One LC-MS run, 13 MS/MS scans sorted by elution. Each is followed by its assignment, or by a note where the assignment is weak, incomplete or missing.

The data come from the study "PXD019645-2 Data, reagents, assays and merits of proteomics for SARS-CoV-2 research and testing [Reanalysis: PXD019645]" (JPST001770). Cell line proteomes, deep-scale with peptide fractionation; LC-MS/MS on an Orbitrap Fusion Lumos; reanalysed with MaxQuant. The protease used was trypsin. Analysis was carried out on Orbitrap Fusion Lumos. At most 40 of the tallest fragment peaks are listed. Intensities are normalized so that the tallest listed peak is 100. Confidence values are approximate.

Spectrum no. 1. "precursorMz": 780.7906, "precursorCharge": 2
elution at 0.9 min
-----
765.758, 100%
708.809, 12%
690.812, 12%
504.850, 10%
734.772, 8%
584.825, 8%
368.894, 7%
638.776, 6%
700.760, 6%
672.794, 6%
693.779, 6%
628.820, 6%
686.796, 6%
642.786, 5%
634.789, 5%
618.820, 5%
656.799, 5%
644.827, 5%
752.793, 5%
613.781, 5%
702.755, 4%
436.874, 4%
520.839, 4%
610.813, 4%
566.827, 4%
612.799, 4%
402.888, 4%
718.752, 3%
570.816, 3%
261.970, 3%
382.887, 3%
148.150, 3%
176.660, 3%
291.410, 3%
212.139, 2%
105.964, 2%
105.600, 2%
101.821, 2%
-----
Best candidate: unknown

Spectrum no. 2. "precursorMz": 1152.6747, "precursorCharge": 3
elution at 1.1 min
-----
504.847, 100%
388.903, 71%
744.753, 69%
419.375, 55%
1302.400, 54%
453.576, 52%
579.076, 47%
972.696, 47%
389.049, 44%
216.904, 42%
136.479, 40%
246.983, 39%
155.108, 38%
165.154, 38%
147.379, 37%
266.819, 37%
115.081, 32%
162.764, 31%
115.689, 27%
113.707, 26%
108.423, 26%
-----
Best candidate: unknown

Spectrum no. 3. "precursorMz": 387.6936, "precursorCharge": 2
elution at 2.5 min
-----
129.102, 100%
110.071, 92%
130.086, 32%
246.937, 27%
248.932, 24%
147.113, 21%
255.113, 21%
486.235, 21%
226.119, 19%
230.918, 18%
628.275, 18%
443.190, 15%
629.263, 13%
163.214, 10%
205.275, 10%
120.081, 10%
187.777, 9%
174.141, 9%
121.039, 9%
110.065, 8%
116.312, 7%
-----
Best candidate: no peptide assigned

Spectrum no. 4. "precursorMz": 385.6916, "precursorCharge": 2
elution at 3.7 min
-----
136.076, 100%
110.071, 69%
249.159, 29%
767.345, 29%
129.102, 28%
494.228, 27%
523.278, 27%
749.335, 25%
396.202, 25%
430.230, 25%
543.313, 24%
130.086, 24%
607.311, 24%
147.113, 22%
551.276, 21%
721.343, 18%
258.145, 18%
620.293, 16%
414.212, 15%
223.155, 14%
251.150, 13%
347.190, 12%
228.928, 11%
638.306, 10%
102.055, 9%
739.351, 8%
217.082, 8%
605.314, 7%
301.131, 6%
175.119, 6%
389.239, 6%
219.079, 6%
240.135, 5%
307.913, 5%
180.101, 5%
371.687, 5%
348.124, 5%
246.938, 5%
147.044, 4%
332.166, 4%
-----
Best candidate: none found
A peptide near this m/z would explain some peaks: HIYHSELEK/3 at m/z 385.86, with y1 147.113, b2 251.150, y3 389.239, b3 414.212, b4 551.276, y5 605.314, b5 638.306, b6 767.345

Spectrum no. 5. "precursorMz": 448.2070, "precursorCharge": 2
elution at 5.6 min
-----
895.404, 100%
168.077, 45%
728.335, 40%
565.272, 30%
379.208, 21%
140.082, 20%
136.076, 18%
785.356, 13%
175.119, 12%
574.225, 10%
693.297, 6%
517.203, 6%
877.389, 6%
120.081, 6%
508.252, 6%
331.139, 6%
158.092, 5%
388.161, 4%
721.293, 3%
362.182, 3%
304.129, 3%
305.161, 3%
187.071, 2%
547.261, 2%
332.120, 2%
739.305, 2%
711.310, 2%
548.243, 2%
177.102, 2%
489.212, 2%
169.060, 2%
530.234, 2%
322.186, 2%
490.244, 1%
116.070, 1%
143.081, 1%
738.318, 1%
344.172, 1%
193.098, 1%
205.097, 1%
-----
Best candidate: MQQEGFR (low, 55%)
Assignments:
  120.081 Imm-F
  158.092 y1-NH3
  175.119 y1
  305.161 y2-NH3
  322.186 y2
  362.182 y3-NH3
  379.208 y3
  388.161 b3
  489.212 a4
  490.244 y4-H2O
  508.252 y4
  517.203 b4
  574.225 b5
  693.297 a6
  721.293 b6
  895.404 precursor

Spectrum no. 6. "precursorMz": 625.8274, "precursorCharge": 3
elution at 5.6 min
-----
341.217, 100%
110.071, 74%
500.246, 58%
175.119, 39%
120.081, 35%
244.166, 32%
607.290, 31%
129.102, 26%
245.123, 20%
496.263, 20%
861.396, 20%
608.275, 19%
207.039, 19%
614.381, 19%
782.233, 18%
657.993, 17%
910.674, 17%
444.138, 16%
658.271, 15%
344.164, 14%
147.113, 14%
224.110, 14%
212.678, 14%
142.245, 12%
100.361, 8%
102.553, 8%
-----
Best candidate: unknown

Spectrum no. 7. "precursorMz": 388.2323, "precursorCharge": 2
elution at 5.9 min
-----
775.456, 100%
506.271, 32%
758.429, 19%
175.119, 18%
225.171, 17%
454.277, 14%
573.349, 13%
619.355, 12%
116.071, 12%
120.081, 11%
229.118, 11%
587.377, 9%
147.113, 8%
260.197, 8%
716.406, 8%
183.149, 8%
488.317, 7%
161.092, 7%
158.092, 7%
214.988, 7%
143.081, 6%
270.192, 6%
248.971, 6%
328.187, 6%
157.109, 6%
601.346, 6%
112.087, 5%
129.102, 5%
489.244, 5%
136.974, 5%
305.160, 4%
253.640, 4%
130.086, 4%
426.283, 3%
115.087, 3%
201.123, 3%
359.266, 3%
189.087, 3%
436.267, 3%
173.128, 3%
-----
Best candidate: STVEVIK (low, 45%); alternatively STVEVLK (low, 45%)
Assignments for the first candidate:
  129.102 y1-H2O
  130.086 y1-NH3
  147.113 y1
  161.092 a2
  189.087 b2
  260.197 y2
  359.266 y3
  587.377 y5
  775.456 precursor

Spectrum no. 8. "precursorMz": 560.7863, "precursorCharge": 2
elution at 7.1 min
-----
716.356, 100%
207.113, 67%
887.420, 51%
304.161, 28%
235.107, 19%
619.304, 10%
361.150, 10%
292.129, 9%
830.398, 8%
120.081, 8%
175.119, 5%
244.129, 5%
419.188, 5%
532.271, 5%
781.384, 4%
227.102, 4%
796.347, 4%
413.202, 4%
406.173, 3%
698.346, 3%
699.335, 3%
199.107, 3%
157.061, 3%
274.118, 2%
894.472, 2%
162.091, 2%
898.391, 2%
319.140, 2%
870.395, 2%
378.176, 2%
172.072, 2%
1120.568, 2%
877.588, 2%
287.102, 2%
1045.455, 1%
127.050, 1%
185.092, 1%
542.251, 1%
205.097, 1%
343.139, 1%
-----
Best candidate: no peptide assigned

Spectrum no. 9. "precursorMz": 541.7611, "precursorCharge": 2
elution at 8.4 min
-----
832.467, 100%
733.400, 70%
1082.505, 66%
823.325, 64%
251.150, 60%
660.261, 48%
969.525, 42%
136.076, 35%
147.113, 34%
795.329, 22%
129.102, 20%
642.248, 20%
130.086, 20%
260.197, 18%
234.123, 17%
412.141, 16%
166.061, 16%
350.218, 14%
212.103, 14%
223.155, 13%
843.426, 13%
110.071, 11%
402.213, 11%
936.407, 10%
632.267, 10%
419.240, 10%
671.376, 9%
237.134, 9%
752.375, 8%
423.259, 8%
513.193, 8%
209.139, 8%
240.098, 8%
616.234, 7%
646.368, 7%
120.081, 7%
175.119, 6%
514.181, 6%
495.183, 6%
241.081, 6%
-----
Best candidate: unassigned

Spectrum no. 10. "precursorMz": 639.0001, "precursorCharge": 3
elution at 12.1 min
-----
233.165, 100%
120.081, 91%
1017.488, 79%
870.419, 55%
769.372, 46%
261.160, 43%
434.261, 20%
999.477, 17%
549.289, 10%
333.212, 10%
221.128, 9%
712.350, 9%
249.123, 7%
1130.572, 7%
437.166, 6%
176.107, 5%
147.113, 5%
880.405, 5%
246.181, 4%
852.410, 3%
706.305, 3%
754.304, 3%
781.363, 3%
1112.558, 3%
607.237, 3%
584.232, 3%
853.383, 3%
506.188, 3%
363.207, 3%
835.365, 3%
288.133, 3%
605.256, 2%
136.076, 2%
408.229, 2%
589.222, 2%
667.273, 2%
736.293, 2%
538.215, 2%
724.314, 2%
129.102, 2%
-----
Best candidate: no confident match

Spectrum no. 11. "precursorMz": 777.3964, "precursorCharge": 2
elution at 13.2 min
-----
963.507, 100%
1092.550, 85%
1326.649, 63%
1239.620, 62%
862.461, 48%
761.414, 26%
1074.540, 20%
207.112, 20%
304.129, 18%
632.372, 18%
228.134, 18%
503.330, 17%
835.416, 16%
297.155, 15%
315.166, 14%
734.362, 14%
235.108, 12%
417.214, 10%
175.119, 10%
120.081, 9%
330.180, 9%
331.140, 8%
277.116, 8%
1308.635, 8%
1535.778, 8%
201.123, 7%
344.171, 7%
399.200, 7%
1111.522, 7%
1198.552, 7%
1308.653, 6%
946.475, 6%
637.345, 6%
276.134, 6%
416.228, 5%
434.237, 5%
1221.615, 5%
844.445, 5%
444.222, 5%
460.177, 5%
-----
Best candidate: not identified

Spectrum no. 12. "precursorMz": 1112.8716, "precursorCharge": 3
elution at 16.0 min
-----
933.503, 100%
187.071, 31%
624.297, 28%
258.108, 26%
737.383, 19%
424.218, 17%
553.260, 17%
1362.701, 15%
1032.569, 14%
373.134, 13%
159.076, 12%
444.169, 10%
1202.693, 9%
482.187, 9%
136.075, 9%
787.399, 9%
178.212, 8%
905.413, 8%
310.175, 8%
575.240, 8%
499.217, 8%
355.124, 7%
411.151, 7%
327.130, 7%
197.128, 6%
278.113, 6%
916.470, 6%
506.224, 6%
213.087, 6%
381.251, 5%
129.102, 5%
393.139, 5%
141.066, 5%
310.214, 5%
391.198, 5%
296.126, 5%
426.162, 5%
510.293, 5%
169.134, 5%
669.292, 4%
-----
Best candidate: unknown

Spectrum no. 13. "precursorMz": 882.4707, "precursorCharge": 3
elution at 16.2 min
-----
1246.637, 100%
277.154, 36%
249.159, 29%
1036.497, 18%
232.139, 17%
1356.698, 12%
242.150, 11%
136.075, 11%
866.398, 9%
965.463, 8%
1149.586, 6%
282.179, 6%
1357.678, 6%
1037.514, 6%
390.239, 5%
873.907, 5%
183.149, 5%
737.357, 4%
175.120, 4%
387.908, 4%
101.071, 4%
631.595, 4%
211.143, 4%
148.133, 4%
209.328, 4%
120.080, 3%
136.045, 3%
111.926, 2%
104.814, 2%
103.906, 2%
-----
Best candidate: none found